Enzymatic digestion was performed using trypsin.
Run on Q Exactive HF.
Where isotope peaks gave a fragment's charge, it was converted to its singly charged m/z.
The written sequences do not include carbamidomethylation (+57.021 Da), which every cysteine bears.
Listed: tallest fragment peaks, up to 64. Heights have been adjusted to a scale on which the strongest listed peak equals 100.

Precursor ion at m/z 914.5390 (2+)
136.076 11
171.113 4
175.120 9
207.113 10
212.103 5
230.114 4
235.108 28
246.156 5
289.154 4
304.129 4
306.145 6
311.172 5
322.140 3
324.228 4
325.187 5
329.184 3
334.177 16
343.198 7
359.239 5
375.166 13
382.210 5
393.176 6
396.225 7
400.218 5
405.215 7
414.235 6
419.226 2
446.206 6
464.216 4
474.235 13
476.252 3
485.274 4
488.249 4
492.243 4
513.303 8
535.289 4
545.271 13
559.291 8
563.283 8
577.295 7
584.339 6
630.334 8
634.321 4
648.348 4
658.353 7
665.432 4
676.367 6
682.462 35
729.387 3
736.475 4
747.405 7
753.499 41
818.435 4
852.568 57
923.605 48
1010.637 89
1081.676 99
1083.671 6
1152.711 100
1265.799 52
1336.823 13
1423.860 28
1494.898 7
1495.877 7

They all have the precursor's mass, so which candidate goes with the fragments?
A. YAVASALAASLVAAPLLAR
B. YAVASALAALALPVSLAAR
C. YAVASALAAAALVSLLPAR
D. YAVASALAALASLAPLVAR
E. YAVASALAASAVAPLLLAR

Best fit: E
Matched ions (b and y): 19 for A, 17 for B, 17 for C, 17 for D and 22 for E.

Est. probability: 0.99
Peak identities: 136.076 [Y immonium], 171.113 [int AV], 175.120 [y1], 207.113 [a2], 212.103 [int ASA-H2O], 230.114 [int ASA], 235.108 [b2], 246.156 [y2], 324.228 [int PLL], 329.184 [int AVAS], 334.177 [b3], 343.198 [int ASAL], 359.239 [y3], 405.215 [b4], 474.235 [b5-H2O], 492.243 [b5], 535.289 [a6], 545.271 [b6-H2O], 563.283 [b6], 658.353 [b7-H2O], 665.432 [y6-NH3], 676.367 [b7], 682.462 [y6], 729.387 [b8-H2O], 736.475 [y7-NH3], 747.405 [b8], 753.499 [y7], 818.435 [b9], 852.568 [y8], 923.605 [y9], 1010.637 [y10], 1081.676 [y11], 1152.711 [y12], 1265.799 [y13], 1336.823 [y14], 1423.860 [y15], 1494.898 [y16]